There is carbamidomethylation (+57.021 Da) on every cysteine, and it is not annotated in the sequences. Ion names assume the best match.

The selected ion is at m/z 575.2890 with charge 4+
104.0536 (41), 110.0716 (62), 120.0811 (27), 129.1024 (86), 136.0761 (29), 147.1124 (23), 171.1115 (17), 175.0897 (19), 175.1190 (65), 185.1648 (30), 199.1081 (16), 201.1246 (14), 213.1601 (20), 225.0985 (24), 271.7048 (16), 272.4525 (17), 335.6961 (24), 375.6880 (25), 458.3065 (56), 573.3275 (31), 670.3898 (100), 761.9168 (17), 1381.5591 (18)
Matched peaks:
175.1190: y1+ +R
458.3065: y4+ +AVL
573.3275: y5+ +D
670.3898: y6+ +P
335.6961: y6++
225.0985: b2+ +SH
171.1115: internal-VA
185.1648: internal-LV-CO
201.1246: internal-VT
213.1601: internal-LV
104.0536: imm M
110.0716: imm H
First choice: SHSNKLVTDCVAAMNPDAVLR - good
Modifications: only the fixed ones
Elemental formula: C95H160N30O32S2
Monoisotopic mass: 2297.1256 Da
Share of listed intensity explained: 62%
Backbone bonds with an ion: 5 of 20
From protein: 3'(2'),5'-bisphosphate nucleotidase 1 (BPNT1, O95861)
Position in protein: 197-217
Species: Homo sapiens
Residues whose order the peaks leave open: S1-H2, S3-N15, A18-L20

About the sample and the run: Species of origin: Homo sapiens. Conditions of this sample: run type: fraction series; material: kidney cortex biopsy, pooled; fraction: gel slice 16. Proteins were subjected to digestion with trypsin. Data were collected on Q Exactive HF.